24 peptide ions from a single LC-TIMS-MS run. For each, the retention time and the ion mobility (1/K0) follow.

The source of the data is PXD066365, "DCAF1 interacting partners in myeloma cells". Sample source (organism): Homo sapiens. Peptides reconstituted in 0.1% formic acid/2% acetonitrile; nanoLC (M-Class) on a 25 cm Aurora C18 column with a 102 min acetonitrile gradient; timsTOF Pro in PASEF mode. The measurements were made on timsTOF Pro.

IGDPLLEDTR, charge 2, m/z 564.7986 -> 1/K0 0.871, RT 68.6 min
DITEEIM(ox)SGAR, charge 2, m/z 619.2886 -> 1/K0 0.890, RT 60.8 min
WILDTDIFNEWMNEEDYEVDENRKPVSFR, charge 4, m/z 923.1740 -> 1/K0 0.988, RT 110.4 min
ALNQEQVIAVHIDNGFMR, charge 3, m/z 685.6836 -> 1/K0 0.956, RT 87.8 min
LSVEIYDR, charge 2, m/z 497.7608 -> 1/K0 0.829, RT 60.2 min
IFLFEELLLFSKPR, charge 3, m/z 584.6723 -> 1/K0 0.890, RT 112.9 min
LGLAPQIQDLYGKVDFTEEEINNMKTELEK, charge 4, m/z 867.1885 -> 1/K0 1.053, RT 108.6 min
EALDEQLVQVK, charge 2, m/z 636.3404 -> 1/K0 0.929, RT 67.1 min
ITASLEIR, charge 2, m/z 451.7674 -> 1/K0 0.803, RT 84.1 min
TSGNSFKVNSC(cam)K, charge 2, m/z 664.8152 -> 1/K0 0.927, RT 48.1 min
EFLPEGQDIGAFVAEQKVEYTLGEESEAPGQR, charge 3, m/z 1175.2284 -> 1/K0 1.170, RT 102.1 min
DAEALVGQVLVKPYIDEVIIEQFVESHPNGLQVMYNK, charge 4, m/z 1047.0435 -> 1/K0 1.174, RT 115.4 min
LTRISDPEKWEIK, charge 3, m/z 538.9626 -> 1/K0 0.795, RT 47.5 min
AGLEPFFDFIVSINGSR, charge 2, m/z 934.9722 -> 1/K0 1.132, RT 115.6 min
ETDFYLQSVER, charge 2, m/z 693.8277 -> 1/K0 0.952, RT 71.5 min
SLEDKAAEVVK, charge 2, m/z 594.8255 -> 1/K0 0.910, RT 48.9 min
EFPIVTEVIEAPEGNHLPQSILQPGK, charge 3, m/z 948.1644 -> 1/K0 1.041, RT 104.5 min
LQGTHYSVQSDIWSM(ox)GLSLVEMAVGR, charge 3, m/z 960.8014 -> 1/K0 1.012, RT 113.1 min
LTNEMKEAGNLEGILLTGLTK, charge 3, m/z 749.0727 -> 1/K0 0.917, RT 103.1 min
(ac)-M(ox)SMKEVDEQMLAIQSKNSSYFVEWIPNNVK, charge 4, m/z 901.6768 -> 1/K0 1.067, RT 102.1 min
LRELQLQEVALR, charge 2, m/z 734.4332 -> 1/K0 1.006, RT 71.3 min
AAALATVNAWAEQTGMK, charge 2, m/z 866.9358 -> 1/K0 1.069, RT 88.2 min
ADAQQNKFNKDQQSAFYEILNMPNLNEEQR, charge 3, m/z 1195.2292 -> 1/K0 1.108, RT 94.6 min
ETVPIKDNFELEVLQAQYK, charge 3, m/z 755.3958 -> 1/K0 0.999, RT 92.8 min